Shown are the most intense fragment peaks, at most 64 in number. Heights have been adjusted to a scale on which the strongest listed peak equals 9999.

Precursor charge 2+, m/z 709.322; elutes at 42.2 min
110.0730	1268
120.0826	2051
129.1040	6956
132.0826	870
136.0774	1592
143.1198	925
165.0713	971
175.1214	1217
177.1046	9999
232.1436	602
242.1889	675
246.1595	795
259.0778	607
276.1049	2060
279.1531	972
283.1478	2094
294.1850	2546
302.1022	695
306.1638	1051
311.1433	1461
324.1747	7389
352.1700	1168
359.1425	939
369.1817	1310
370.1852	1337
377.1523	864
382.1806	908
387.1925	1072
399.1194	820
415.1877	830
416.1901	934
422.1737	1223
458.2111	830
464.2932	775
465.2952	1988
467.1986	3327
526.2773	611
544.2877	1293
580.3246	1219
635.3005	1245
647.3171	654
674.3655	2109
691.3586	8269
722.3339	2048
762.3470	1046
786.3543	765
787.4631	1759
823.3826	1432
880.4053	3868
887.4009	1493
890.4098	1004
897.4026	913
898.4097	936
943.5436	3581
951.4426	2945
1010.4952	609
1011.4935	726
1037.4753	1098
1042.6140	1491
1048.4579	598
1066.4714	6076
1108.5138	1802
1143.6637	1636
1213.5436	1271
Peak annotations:
175.1214 y1+ +R
246.1595 y2+ +A
635.3005 y7+
722.3339 y8+ +S
823.3826 y9+ +T
880.4053 y10+ +G
951.4426 y11+ +A
1066.4714 y12+ +D
1213.5436 y13+ +F
352.1700 b2+ +[Carbamidomethyl]-FF
467.1986 b3+ +D
1048.4579 y12-H2O+
177.1046 a1+
324.1747 a2+
276.1049 int GMS
120.0826 imm F
Peptide call: [Carbamidomethyl]-FFDAGTSGGMSGAR (prob. 80%); something unlisted (prob. 20%)

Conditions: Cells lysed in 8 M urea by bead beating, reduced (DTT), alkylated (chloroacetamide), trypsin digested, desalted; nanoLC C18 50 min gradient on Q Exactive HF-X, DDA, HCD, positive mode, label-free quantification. Conditions of this sample: material: bacterial cells; medium: meat simulation medium; time: exponential growth phase. Enzyme: trypsin. Instrument and fragmentation method: Q Exactive HF-X, HCD.